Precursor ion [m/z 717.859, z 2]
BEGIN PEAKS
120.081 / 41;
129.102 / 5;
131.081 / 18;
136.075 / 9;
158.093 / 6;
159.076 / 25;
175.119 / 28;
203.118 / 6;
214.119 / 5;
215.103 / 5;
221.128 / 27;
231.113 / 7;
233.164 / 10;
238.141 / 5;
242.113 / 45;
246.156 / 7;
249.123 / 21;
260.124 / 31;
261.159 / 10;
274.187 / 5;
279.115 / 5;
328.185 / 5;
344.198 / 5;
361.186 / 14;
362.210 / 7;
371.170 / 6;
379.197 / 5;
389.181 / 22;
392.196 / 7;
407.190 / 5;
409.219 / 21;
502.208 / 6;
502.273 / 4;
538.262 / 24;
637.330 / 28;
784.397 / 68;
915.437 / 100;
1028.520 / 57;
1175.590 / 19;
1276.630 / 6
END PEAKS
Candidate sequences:
#1 SATFLMFVEYAR (0.99)
Calculated monoisotopic mass: 1433.7013 Da
Matched intensity: 91%
Backbone bonds with an ion: 10 of 11
Neutral mass: 1433.703 Da
Termini: one end was not made by the enzyme
Order taken from the database: S1-A2
Peak identities:
BEGIN PEAKS
120.081 / 41 <imm F>;
129.102 / 5 <unknown>;
131.081 / 18 <a2+>;
136.075 / 9 <imm Y>;
158.093 / 6 <y1-NH3+>;
159.076 / 25 <b2+>;
175.119 / 28 <y1+>;
203.118 / 6 <unknown>;
214.119 / 5 <unknown>;
215.103 / 5 <unknown>;
221.128 / 27 <int TF-CO>;
231.113 / 7 <int TF-H2O>;
233.164 / 10 <int FL-CO>;
238.141 / 5 <unknown>;
242.113 / 45 <b3-H2O+>;
246.156 / 7 <y2+>;
249.123 / 21 <int TF>;
260.124 / 31 <b3+>;
261.159 / 10 <int FL>;
274.187 / 5 <unknown>;
279.115 / 5 <int MF>;
328.185 / 5 <unknown>;
344.198 / 5 <int TFL-H2O>;
361.186 / 14 <unknown>;
362.210 / 7 <int TFL>;
371.170 / 6 <unknown>;
379.197 / 5 <a4+>;
389.181 / 22 <b4-H2O+>;
392.196 / 7 <y3-NH3+>;
407.190 / 5 <b4+>;
409.219 / 21 <y3+>;
502.208 / 6 <unknown>;
502.273 / 4 <unknown>;
538.262 / 24 <y4+>;
637.330 / 28 <y5+>;
784.397 / 68 <y6+>;
915.437 / 100 <y7+>;
1028.520 / 57 <y8+>;
1175.590 / 19 <y9+>;
1276.630 / 6 <y10+>
END PEAKS

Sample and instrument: Proteins were cut into peptides with trypsin. Recorded with HCD fragmentation (instrument: Q Exactive).